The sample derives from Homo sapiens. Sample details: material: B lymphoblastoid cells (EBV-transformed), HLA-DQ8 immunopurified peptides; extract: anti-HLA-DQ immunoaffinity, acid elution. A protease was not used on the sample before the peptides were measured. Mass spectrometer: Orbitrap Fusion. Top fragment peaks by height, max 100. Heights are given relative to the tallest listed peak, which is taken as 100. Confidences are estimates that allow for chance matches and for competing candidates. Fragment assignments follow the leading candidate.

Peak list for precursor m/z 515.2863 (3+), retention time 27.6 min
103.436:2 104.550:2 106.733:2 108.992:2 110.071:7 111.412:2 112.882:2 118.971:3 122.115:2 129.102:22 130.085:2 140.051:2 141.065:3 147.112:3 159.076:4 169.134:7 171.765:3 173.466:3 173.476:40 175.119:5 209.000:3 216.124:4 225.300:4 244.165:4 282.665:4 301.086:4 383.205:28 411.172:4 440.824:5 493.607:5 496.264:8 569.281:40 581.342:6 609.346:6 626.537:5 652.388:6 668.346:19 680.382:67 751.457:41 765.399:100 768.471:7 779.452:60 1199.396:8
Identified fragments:
175.119,y1
569.281,y5
668.346,y6
765.399,y7
383.205,y7^2+
496.264,b5
609.346,b6
680.382,b7
779.452,b8
652.388,a7
751.457,a8
110.071,immonium H
Hits:
1. RPGQGIAVPVGEAHR [0.99]
Modified residues: none
Elemental formula: C66H110N24O19
Monoisotopic mass: 1542.8379 Da
Precursor error: -0.5 ppm
Share of listed intensity explained: 70%
Bond coverage: 7 of 14
Protein: Solute carrier family 38 member 10 (SLC38A10, Q9HBR0)
Position in protein: 482-496
Organism: Homo sapiens
Order not fixed by the main ion series: R1-G5, G11-H14